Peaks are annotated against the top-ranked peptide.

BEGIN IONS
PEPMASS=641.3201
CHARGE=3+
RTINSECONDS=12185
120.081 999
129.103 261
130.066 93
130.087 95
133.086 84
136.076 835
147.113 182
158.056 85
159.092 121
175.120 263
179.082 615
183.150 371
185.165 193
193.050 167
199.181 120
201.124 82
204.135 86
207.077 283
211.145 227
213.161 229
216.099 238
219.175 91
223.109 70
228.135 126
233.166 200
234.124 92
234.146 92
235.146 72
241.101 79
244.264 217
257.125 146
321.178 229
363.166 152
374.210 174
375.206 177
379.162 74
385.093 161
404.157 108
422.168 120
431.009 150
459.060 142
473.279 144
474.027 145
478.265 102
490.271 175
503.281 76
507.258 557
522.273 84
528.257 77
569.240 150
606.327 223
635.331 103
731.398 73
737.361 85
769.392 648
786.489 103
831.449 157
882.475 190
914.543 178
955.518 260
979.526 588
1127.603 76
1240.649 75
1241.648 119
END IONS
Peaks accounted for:
y1	147.113
y2	234.146
y3	321.178
y4	507.258
y5	606.327
y6	769.392
y7	882.475
y8	979.526
y8^2	490.271
y10	1240.649
b1	207.077
b3	422.168
b4	569.240
y1-H2O	129.103
y1-NH3	130.087
b3-H2O	404.157
a1	179.082
int. PI-CO	183.150
int. PI	211.145
int. SQ	216.099
int. IN	228.135
int. SQF	363.166
int. PIY	374.210
int. FIN	375.206
int. PIYV	473.279
int. FINF	522.273
imm(F)	120.081
imm(Y)	136.076
imm(W)	159.092
Plausible peptides:
  [Carbamyl]-YSQFINFPIYVWSSK, 0.99
Explained intensity: 65%; Bond coverage: 12 of 14; From protein: Endoplasmin (HSP90B1, P14625); Residues whose order the peaks leave open: S2-Q3, N6-F7

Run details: The specimen is from Homo sapiens. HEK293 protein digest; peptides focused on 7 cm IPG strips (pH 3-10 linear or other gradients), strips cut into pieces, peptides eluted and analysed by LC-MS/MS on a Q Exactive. Recorded for this sample: run type: fraction series; strain: HEK293; material: cells; dose: 250 µg peptide; fraction: 05. Digestion enzyme: trypsin. The method of fragmentation was HCD.